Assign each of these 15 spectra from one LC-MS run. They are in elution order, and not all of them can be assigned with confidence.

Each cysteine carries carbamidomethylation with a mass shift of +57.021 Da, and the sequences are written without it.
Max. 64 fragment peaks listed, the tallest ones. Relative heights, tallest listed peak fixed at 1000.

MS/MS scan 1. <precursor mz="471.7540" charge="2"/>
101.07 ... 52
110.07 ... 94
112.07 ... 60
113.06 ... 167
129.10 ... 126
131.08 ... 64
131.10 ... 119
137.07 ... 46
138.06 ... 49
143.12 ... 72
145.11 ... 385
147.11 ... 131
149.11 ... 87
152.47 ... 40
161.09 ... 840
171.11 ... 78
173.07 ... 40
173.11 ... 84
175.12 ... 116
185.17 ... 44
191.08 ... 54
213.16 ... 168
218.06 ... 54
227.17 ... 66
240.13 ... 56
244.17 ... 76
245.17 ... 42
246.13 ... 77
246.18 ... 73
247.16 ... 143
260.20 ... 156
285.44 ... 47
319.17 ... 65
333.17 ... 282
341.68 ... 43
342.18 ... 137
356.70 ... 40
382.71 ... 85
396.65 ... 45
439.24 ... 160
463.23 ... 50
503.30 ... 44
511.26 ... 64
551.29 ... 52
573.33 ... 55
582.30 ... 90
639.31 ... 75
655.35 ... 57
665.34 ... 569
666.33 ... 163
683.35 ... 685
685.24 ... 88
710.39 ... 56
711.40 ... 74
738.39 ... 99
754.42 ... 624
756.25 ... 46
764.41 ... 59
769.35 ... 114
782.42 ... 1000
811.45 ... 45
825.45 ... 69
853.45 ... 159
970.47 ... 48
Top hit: RPQEATVAA
ID confidence: 75%
Observed mass: 941.493 Da
Assigned peaks: 161.09 is y2 +AA; 511.26 is b4; 582.30 is b5 +A; 683.35 is b6 +T; 342.18 is b6²⁺; 782.42 is b7 +V; 853.45 is b8 +A; 665.34 is b6-H2O; 333.17 is b6-H2O²⁺; 764.41 is b7-H2O; 382.71 is b7-H2O²⁺; 655.35 is a6; 754.42 is a7; 825.45 is a8; 143.12 is internal VA-CO; 171.11 is internal VA; 101.07 is imm(Q)

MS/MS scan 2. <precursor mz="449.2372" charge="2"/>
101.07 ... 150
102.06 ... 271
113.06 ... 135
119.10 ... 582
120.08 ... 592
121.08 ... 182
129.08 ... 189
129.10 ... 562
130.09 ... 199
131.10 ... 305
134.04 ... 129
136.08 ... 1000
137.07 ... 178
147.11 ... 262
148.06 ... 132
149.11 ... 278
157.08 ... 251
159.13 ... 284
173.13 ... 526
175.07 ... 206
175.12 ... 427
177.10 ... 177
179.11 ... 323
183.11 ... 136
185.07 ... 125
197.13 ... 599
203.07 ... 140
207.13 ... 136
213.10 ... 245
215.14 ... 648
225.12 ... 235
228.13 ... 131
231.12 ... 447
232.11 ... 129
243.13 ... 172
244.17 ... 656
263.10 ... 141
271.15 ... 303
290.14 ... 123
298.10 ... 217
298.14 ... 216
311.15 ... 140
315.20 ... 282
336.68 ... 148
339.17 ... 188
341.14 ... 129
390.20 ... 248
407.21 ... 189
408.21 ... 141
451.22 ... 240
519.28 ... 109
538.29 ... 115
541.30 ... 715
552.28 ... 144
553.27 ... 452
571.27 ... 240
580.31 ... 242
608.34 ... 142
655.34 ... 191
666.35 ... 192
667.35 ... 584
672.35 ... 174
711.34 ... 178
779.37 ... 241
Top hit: ELNPEAPK
ID confidence: 80%
Observed mass: 896.460 Da
Assigned peaks: 147.11 is y1 +K; 244.17 is y2 +P; 315.20 is y3 +A; 541.30 is y5 +PE; 271.15 is y5²⁺; 655.34 is y6 +N; 243.13 is b2 +EL; 129.10 is y1-H2O; 130.09 is y1-NH3; 225.12 is b2-H2O; 339.17 is b3-H2O; 102.06 is a1; 215.14 is a2; 298.14 is internal PEA; 341.14 is internal NPE

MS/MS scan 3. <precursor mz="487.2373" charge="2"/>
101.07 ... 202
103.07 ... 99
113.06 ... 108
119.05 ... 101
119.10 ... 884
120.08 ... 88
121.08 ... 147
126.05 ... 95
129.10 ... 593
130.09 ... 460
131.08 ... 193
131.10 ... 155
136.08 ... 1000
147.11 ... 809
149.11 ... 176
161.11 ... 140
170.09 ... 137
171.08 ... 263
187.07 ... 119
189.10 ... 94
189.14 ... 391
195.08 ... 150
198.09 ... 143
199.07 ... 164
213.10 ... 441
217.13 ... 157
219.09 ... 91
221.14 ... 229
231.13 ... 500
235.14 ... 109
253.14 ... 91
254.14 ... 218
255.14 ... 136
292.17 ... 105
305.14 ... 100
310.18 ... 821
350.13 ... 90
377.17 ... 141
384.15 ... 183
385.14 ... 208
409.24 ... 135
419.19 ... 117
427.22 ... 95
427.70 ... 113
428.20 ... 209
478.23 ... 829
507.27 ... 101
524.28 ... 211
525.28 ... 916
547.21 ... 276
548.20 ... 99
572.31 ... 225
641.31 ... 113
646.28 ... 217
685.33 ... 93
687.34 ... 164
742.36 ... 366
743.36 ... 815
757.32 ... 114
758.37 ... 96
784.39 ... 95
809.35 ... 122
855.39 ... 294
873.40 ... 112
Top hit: QSADYVYK
ID confidence: 99%
Intensity explained: 43%; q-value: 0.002; Observed mass: 972.460 Da
Assigned peaks: 147.11 is y1 +K; 310.18 is y2 +Y; 409.24 is y3 +V; 572.31 is y4 +Y; 687.34 is y5 +D; 758.37 is y6 +A; 129.10 is y1-H2O; 130.09 is y1-NH3; 292.17 is y2-H2O; 198.09 is b2-H2O; 199.07 is b2-NH3; 384.15 is b4-H2O; 385.14 is b4-NH3; 547.21 is b5-H2O; 548.20 is b5-NH3; 646.28 is b6-H2O; 809.35 is b7-H2O; 101.07 is a1; 478.23 is precursor-H2O²⁺; 350.13 is internal ADY; 136.08 is imm(Y)

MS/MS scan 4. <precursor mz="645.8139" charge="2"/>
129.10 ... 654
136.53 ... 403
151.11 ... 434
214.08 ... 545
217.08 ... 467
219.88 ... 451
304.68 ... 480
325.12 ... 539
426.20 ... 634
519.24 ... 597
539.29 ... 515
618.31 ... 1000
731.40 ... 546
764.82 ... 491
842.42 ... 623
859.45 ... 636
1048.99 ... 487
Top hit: GSSEAQIVEENK
ID confidence: 90%
Intensity explained: 53%; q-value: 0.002; Observed mass: 1289.613 Da
Assigned peaks: 519.24 is y4; 618.31 is y5 +V; 731.40 is y6 +I; 859.45 is y7 +Q; 129.10 is y1-H2O; 842.42 is y7-NH3; 214.08 is b3-H2O; 217.08 is internal SE

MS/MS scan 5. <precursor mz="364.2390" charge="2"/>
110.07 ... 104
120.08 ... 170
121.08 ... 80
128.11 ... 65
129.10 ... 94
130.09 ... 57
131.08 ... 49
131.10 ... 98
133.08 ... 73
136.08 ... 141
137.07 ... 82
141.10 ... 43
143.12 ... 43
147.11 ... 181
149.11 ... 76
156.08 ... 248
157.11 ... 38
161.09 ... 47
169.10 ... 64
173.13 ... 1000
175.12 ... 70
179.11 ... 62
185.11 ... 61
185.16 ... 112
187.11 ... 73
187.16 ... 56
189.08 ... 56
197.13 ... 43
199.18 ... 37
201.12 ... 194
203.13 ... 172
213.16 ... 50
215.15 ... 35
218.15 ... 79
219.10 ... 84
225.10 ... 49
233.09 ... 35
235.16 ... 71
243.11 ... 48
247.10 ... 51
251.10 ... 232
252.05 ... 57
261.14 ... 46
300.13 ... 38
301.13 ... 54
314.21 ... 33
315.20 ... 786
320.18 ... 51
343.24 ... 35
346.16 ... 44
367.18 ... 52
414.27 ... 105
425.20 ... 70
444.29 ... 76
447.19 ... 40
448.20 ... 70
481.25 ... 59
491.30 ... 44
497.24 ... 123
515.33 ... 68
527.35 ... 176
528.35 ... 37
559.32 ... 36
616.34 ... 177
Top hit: SLIVPAK
ID confidence: 75%
Observed mass: 726.463 Da
Assigned peaks: 147.11 is y1 +K; 218.15 is y2 +A; 315.20 is y3 +P; 414.27 is y4 +V; 527.35 is y5 +I; 201.12 is b2 +SL; 314.21 is b3 +I; 129.10 is y1-H2O; 130.09 is y1-NH3; 173.13 is a2

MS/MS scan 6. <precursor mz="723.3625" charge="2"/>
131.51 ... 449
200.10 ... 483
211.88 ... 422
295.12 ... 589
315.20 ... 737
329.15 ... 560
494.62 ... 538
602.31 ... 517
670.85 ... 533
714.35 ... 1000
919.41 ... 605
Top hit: QAELDSTVTDAPAK
ID confidence: 70%
Observed mass: 1444.710 Da
Assigned peaks: 315.20 is y3 +PAK; 602.31 is y6 +TDA; 200.10 is b2 +QA; 329.15 is b3 +E; 714.35 is precursor-H2O²⁺

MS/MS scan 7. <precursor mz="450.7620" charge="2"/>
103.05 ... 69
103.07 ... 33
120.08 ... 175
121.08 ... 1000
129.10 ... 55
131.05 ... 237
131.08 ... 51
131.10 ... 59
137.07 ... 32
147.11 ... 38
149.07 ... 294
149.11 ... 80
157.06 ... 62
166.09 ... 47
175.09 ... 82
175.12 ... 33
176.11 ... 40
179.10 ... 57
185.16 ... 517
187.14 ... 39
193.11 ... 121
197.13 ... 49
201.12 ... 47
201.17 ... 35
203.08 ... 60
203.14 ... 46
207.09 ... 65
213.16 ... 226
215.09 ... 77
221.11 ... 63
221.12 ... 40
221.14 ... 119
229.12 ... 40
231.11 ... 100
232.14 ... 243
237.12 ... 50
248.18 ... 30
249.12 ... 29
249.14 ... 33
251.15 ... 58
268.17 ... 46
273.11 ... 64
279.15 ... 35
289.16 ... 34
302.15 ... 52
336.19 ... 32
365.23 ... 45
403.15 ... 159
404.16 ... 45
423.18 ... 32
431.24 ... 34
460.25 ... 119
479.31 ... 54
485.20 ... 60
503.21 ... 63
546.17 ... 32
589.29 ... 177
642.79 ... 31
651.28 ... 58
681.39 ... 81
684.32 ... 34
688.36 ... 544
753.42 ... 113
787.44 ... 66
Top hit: IVVEEGVR
ID confidence: 80%
Observed mass: 899.509 Da
Assigned peaks: 175.12 is y1 +R; 460.25 is y4 +EGV; 589.29 is y5 +E; 688.36 is y6 +V; 787.44 is y7 +V; 213.16 is b2 +IV; 185.16 is a2

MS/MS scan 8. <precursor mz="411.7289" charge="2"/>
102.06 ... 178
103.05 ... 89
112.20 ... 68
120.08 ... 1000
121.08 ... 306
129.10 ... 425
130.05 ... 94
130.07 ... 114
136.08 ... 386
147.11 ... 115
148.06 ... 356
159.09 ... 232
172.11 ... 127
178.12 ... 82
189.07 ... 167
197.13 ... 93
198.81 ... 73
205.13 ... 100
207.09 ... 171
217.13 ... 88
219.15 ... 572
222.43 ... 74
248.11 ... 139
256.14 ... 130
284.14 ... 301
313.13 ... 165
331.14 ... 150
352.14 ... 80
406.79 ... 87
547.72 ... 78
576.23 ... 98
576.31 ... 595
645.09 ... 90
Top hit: not identified
Observed mass: 821.443 Da

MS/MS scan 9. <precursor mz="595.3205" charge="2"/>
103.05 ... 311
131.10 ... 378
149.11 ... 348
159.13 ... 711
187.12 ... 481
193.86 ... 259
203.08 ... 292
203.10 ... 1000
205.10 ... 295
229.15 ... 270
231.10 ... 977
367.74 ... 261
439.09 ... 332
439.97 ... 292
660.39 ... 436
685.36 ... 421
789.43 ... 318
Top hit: TEVAEGLTLEK
ID confidence: 80%
Observed mass: 1188.626 Da
Assigned peaks: 660.39 is y6; 789.43 is y7 +E; 231.10 is b2 +TE; 203.10 is a2

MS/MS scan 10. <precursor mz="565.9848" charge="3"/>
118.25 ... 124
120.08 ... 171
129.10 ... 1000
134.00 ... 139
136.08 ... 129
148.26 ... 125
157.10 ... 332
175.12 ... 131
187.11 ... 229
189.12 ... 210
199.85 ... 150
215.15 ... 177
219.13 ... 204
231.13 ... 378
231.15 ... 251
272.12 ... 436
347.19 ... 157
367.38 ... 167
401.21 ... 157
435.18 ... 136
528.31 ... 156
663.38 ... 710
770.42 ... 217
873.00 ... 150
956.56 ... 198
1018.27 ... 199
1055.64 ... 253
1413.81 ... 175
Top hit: GVDVGNVVQVRPSLEK
ID confidence: 90%
Intensity explained: 48%; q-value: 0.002; Observed mass: 1694.933 Da
Assigned peaks: 956.56 is y8; 1055.64 is y9 +V; 528.31 is y9²⁺; 663.38 is y12²⁺ +GNV; 770.42 is y14²⁺ +DV; 157.10 is b2 +GV; 272.12 is b3 +D; 129.10 is a2

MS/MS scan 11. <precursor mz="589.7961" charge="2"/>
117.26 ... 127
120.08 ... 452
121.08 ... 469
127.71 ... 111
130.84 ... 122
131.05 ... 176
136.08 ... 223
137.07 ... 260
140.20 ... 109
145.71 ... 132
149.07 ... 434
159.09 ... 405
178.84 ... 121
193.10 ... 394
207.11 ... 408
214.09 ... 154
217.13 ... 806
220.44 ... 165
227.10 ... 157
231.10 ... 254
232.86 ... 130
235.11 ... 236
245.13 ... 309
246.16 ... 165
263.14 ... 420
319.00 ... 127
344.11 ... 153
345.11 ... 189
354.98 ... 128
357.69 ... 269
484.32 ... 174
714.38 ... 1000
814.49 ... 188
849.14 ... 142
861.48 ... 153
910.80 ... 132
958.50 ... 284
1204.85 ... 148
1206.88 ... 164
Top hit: GYPFPEIEAR
ID confidence: 45%
Observed mass: 1177.578 Da
Assigned peaks: 246.16 is y2 +AR; 714.38 is y6; 357.69 is y6²⁺; 958.50 is y8 +PF; 193.10 is a2; 120.08 is imm(F); 136.08 is imm(Y)

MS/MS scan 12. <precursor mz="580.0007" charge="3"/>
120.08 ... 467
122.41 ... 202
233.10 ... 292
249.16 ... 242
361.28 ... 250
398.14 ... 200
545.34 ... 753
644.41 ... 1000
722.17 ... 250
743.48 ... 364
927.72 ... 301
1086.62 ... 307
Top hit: IPIVNESNQVVGIVTR
ID confidence: 60%
Observed mass: 1736.980 Da
Assigned peaks: 545.34 is y5; 644.41 is y6 +V; 743.48 is y7 +V

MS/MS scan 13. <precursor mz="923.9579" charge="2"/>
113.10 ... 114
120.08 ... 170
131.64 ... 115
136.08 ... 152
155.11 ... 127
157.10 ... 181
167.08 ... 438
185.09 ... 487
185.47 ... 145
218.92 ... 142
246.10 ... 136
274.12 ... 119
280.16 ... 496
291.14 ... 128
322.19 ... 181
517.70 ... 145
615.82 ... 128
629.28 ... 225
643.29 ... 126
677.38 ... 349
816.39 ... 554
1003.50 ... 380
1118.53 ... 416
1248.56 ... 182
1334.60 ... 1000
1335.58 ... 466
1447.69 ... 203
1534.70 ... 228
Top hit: none found
Observed mass: 1845.901 Da

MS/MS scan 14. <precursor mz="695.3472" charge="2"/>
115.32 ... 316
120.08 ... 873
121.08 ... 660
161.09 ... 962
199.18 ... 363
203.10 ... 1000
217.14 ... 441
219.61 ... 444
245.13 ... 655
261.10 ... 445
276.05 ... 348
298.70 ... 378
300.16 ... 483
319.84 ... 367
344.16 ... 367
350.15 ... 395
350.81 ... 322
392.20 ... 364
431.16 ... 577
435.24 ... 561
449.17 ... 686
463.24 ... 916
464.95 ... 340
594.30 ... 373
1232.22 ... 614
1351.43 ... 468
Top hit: none found
Observed mass: 1388.680 Da

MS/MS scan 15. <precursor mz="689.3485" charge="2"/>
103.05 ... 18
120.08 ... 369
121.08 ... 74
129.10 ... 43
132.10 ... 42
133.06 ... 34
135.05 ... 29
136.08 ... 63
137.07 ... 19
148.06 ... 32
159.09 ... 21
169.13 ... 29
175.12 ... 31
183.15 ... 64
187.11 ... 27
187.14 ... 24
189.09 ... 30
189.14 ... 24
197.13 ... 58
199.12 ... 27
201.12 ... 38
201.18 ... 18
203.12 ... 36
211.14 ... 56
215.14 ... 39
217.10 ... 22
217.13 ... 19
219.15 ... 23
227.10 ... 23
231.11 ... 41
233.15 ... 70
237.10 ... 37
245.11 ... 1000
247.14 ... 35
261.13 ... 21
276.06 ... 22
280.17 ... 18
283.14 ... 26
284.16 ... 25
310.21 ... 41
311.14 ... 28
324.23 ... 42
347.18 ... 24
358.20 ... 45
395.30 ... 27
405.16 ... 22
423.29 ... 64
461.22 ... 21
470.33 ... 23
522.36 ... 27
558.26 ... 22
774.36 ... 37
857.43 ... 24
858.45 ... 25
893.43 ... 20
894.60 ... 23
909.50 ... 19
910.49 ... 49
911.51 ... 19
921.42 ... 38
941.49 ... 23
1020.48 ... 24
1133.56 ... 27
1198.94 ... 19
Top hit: none found
Observed mass: 1376.682 Da

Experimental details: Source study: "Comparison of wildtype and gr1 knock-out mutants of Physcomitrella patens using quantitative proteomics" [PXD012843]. This sample is of Physcomitrium patens origin. Proteolysis was carried out with trypsin. The instrument was Q Exactive, and the fragmentation method was HCD.